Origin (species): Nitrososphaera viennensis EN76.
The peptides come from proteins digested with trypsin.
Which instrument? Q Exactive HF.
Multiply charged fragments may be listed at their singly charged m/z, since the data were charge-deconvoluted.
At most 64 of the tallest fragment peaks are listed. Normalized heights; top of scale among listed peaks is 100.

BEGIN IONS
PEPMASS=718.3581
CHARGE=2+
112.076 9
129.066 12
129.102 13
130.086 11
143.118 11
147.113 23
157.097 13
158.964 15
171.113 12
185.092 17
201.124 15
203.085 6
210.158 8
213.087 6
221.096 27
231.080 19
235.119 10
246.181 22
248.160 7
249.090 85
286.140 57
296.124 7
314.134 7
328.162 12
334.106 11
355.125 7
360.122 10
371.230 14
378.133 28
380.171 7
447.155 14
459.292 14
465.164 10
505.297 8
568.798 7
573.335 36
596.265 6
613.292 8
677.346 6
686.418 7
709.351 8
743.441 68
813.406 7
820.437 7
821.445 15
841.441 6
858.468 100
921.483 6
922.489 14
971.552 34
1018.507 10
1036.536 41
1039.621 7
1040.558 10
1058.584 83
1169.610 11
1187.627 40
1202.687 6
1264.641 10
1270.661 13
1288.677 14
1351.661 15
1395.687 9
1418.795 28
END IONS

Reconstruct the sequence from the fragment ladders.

Precursor m/z 718.3581 at 2+ works out to 1434.702 Da neutral mass.

Reading the y ions from the C-terminus, with water plus a proton (19.018) as the start:
y1 147.113: +128.095 = K
y2 246.181: +99.068 = V
y4 459.292: +213.111 = a gap consistent with G + R, or N + V
y5 573.335: +114.043 = N
y6 686.418: +113.083 = L/I
y7 743.441: +57.023 = G
y8 858.468: +115.027 = D
y9 971.552: +113.084 = L/I
y10 1058.584: +87.032 = S
y11 1187.627: +129.043 = E
y12 1288.677: +101.050 = T
Subtract the last y ion from the whole peptide (MH+): 147.03 = M(+15.99)

b series, N-terminal residue first, counted from a proton (1.007):
b2 249.090: +248.083 = a gap consistent with M(+15.99) + T
b3 378.133: +129.043 = E
b4 465.164: +87.031 = S

That gives M[Oxidation]TESLDGLN(213.111 Da)VK; these steps do not settle the rest. Mass does not tell L from I, so L stands for either.

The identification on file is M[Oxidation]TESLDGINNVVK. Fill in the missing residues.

NV weighs 213.111, for the gap of 213.111.
Whole peptide: calculated 1434.702 Da, measured 1434.702.

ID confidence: 99%
Ions assigned: 129.102 (y1-H2O+), 130.086 (y1-NH3+), 143.118 (internal GI-CO), 147.113 (y1+), 171.113 (internal GI), 185.092 (b2-CH4SO+), 201.124 (internal SL), 221.096 (a2+), 231.080 (b2-H2O+), 246.181 (y2+), 249.090 (b2+), 286.140 (internal LDG), 314.134 (b3-CH4SO+), 328.162 (internal NNV), 360.122 (b3-H2O+), 378.133 (b3+), 447.155 (b4-H2O+), 459.292 (y4+), 465.164 (b4+), 573.335 (y5+), 686.418 (y6+), 709.351 (p-H2O++), 743.441 (y7+), 841.441 (y8-NH3+), 858.468 (y8+), 971.552 (y9+), 1058.584 (y10+), 1169.610 (y11-H2O+), 1187.627 (y11+), 1270.661 (y12-H2O+), 1288.677 (y12+)